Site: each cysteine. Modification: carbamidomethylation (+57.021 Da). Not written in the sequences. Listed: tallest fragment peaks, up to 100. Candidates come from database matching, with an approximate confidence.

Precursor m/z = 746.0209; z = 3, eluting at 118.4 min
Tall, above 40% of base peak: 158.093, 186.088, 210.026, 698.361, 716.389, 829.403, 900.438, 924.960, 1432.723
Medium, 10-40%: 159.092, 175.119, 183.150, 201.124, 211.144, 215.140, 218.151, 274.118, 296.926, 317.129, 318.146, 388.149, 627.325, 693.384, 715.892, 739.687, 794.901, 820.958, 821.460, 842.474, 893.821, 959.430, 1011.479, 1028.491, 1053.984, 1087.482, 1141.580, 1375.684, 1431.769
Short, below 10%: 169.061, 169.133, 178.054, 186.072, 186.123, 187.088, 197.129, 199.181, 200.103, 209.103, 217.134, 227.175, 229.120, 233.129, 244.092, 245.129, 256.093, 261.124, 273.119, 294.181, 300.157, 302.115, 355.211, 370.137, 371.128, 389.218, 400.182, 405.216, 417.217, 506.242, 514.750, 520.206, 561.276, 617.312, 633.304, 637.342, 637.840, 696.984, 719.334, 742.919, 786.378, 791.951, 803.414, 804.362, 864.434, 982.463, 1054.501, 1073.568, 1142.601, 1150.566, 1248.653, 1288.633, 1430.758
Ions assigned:
m/z 218.151: y(2)+
m/z 355.211: y(3)+
m/z 627.325: y(6)+
m/z 698.361: y(7)+
m/z 829.403: y(8)+
m/z 900.438: y(9)+
m/z 1028.491: y(10)+
m/z 514.750: y(10)++
m/z 1141.580: y(11)+
m/z 1288.633: y(12)+
m/z 1375.684: y(13)+
m/z 1432.723: y(14)+
m/z 794.901: y(16)++
m/z 924.960: y(18)++
m/z 982.463: y(19)++
m/z 186.088: b(2)+
m/z 273.119: b(3)+
m/z 388.149: b(4)+
m/z 804.362: b(8)+
m/z 201.124: y(2)-NH3+
m/z 1011.479: y(10)-NH3+
m/z 506.242: y(10)-NH3++
m/z 786.378: y(16)-NH3++
m/z 169.061: b(2)-NH3+
m/z 256.093: b(3)-NH3+
m/z 370.137: b(4)-H2O+
m/z 158.093: a(2)+
m/z 245.129: a(3)+
m/z 200.103: int(QA)
m/z 209.103: int(HA)
m/z 233.129: int(PY-CO)
m/z 261.124: int(PY)
m/z 318.146: int(PYG)
m/z 389.218: int(FLQ)
m/z 405.216: int(GSFL)
m/z 417.217: int(PYGV)
m/z 187.088: b(2)+ isotope
Proposed peptides: {"NASDPYGVGSFLQAMASGQHAK": 0.99}
Modified residues: none; Chemical formula: C96H146N28O32S; Matched intensity: 54%; Cleavages seen: 15 of 21; Measured neutral mass: 2235.041 Da; Order not fixed by the main ion series: N1-A2, P5-Y6, G7-V8, S17-Q19, A21-K22

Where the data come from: Proteolysis: trypsin. Instrument of acquisition: Q Exactive.